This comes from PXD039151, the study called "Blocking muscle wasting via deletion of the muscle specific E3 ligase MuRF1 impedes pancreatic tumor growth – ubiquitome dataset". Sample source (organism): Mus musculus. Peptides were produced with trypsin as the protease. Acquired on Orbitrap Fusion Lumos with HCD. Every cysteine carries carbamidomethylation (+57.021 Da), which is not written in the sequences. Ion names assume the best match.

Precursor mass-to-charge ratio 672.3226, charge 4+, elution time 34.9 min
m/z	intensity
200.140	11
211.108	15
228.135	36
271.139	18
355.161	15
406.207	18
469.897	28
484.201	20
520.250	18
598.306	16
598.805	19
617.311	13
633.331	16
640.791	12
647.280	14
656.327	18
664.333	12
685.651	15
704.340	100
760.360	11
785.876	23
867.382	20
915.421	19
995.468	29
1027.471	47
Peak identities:
mz,ion
867.382,y7
995.468,y8 +K
598.306,y10++ +LS
704.340,y12++ +PD
469.897,y12+++
785.876,y13++ +Y
1027.471,y17++
228.135,b2 +LN
633.331,b4 +YK[+114.0429]
211.108,b2-NH3
200.140,a2
355.161,internal PQE
406.207,internal YK[+114.0429]
484.201,internal PQEE
520.250,internal NYK[+114.0429]
598.805,y10++ isotope
Interpretation: LNYK[+114.0429]PQEEYPDLSKHNNHM[+15.9949]AK (strong, 90%)
Modifications: a diglycine remnant of ubiquitin on K4 and oxidation on M19 | Calculated mass: 2685.2605 Da | Bonds covered: 7 of 20 | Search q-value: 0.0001 | Order not fixed by the main ion series: L1-N2, Y3-K4, P5-E8, P10-D11, L12-S13, H15-K21